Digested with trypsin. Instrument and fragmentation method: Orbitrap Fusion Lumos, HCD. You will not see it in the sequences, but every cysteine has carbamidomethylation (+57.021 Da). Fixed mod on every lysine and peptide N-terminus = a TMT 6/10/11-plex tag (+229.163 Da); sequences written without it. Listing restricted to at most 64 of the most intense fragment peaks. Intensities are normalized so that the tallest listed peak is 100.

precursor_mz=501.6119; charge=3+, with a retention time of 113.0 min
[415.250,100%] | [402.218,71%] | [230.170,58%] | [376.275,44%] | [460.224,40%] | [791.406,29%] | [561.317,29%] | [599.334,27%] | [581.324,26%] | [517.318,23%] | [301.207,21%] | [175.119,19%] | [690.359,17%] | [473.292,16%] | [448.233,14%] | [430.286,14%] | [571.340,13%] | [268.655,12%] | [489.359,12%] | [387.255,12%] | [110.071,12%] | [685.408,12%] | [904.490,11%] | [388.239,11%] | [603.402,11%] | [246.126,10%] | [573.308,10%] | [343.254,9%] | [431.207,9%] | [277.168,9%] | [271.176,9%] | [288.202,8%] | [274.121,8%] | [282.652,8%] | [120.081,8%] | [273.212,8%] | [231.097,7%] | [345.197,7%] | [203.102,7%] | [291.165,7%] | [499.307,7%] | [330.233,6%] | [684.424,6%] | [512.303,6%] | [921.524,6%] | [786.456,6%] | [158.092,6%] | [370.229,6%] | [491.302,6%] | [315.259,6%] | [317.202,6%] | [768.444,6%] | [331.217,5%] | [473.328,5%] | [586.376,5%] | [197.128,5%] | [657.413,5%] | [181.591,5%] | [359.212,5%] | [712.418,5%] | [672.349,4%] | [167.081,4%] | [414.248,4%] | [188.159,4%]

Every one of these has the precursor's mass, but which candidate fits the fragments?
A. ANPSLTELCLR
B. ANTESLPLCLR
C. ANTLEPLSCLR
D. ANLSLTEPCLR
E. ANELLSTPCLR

It's A: ANPSLTELCLR. Per candidate, the matched b and y ions number 12 for A, 6 for B, 5 for C, 5 for D and 5 for E.

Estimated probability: 0.99
Peak labels:
175.119 y1
288.202 y2
448.233 y3
561.317 y4
690.359 y5
791.406 y6
904.490 y7
301.207 b1
415.250 b2
512.303 b3
599.334 b4
712.418 b5
158.092 y1-NH3
271.176 y2-NH3
431.207 y3-NH3
672.349 y5-H2O
581.324 b4-H2O
273.212 a1
387.255 a2
571.340 a4
684.424 a5
230.170 tag ion